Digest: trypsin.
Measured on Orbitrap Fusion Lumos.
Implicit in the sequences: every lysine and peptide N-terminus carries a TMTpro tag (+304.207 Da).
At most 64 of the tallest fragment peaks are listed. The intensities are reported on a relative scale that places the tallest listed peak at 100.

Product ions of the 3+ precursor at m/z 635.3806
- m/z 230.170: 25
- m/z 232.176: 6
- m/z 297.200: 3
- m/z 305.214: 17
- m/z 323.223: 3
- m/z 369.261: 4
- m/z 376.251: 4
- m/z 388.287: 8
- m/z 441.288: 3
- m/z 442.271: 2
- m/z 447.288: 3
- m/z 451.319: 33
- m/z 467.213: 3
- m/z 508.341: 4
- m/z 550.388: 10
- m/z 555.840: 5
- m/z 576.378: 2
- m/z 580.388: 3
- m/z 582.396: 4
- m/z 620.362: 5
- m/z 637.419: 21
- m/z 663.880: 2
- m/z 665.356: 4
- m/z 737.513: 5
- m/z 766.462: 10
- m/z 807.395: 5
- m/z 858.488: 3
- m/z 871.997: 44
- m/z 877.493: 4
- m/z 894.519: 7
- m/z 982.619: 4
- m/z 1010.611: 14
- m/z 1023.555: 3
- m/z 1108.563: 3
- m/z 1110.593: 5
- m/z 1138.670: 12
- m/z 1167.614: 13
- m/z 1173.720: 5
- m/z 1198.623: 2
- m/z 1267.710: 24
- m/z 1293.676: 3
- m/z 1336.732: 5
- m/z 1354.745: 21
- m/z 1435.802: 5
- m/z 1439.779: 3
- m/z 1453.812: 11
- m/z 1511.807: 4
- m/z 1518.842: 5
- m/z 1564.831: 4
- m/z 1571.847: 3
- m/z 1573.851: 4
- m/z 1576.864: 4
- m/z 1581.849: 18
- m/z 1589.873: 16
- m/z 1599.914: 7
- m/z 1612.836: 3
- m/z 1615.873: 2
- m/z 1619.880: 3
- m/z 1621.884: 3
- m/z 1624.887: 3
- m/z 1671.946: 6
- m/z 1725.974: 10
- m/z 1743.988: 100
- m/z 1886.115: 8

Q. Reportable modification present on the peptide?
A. Negative.

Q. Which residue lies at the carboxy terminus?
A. It is lysine (K).

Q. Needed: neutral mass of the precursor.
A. In daltons, 1903.120, from (m/z − 1.00728) × 3.

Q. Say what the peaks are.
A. {"451.319": "y1 +K", "550.388": "y2 +V", "637.419": "y3 +S", "766.462": "y4 +E", "894.519": "y5 +Q", "1023.555": "y6 +E", "1110.593": "y7 +S", "1167.614": "y8 +G", "737.513": "b1 +K", "369.261": "b1++", "441.288": "b3++ +GS", "1010.611": "b4 +E", "1138.670": "b5 +Q", "1267.710": "b6 +E", "1354.745": "b7 +S", "1453.812": "b8 +V", "877.493": "y5-NH3", "1336.732": "b7-H2O", "1435.802": "b8-H2O", "982.619": "a4", "305.214": "intact tag"}

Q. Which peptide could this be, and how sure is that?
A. KGSEQESVK (prob. 0.99)